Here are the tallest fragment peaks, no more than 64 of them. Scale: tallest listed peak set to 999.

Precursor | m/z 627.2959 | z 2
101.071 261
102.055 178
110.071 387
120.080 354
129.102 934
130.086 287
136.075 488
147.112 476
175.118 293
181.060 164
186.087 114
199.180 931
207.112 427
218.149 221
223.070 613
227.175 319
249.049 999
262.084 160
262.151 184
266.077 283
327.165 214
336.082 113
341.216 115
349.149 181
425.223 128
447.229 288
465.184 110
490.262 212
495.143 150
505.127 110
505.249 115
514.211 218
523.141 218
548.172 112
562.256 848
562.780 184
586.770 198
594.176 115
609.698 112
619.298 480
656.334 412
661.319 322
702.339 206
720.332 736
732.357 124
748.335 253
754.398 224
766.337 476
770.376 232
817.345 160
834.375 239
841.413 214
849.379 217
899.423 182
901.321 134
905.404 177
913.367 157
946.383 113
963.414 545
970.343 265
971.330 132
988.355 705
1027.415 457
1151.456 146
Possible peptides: {"LLNM[Oxidation]M[Oxidation]ENSAAK": 0.99}
Modified residues: oxidation on M4 and oxidation on M5 | Elemental formula: C50H88N14O19S2 | Calculated monoisotopic mass: 1252.5792 Da | Explained intensity: 34% | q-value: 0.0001 | Source protein: 16 kDa heat shock protein A (VC_0018, Q9KVX0) | Protein positions: 19-29 | Organism: Vibrio cholerae | Neutral mass: 1252.577 Da
Peak annotations:
101.071 261 none
102.055 178 E immonium
110.071 387 none
120.080 354 none
129.102 934 y1-H2O
130.086 287 y1-NH3
136.075 488 none
147.112 476 y1
175.118 293 none
181.060 164 none
186.087 114 none
199.180 931 a2
207.112 427 none
218.149 221 y2
223.070 613 none
227.175 319 b2
249.049 999 none
262.084 160 none
262.151 184 none
266.077 283 none
327.165 214 none
336.082 113 none
341.216 115 b3
349.149 181 none
425.223 128 none
447.229 288 none
465.184 110 none
490.262 212 y5
495.143 150 none
505.127 110 none
505.249 115 none
514.211 218 y9++
523.141 218 none
548.172 112 none
562.256 848 none
562.780 184 none
586.770 198 none
594.176 115 none
609.698 112 none
619.298 480 y6
656.334 412 none
661.319 322 none
702.339 206 y7-CH4SO
720.332 736 none
732.357 124 none
748.335 253 none
754.398 224 none
766.337 476 y7
770.376 232 none
817.345 160 none
834.375 239 none
841.413 214 none
849.379 217 y8-CH4SO
899.423 182 none
901.321 134 none
905.404 177 none
913.367 157 y8
946.383 113 none
963.414 545 y9-CH4SO
970.343 265 none
971.330 132 none
988.355 705 none
1027.415 457 y9
1151.456 146 none

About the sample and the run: The specimen is from Vibrio cholerae O1 biovar El Tor str. N16961. Conditions of this sample: material: cell lysate immunoprecipitate; genotype: wild type with SPA-tagged vcdP over-expression plasmid; treatment: anti-FLAG pull-down; medium: LB; time: mid-log phase. Digestion was done with trypsin. These are HCD spectra acquired on Q Exactive Plus.